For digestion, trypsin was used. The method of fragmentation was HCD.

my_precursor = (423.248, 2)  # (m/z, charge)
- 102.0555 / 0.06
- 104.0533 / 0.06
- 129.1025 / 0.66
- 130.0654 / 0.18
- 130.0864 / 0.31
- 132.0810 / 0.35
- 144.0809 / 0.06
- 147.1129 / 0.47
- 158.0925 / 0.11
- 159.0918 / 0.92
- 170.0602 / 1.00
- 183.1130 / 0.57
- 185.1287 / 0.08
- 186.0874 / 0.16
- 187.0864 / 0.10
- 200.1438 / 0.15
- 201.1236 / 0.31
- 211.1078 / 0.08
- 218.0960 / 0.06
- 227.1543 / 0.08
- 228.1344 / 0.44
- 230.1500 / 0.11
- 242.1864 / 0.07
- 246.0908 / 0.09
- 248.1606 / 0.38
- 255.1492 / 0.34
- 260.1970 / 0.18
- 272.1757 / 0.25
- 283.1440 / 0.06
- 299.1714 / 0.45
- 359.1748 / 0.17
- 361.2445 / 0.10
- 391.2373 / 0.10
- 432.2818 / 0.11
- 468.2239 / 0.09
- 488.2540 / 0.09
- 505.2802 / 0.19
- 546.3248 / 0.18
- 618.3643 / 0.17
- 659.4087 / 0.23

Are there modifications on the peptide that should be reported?
No, none to report.

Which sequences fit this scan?
- WLNALTK (very high, 99%)

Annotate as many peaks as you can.
159.0918 imm. W | 129.1025 y1-H2O+ | 147.1129 y1+ | 299.1714 int(LNA) | 248.1606 y2+ | 130.0864 y1-NH3+ | 272.1757 a2+ | 659.4087 y6+ | 546.3248 y5+ | 432.2818 y4+ | 230.1500 y2-H2O+ | 361.2445 y3+ | 468.2239 b4-NH3+

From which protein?
Kinesin family member 13B (Kif13b, A0A286YCV9), residues 1095 to 1101.

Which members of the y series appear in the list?
y1, y2, y3, y4, y5 and y6.

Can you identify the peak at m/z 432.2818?
m/z 432.2818 is labelled y4+, which refers to the last 4 residues (ALTK), charge 1+.

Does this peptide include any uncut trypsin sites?
There are none.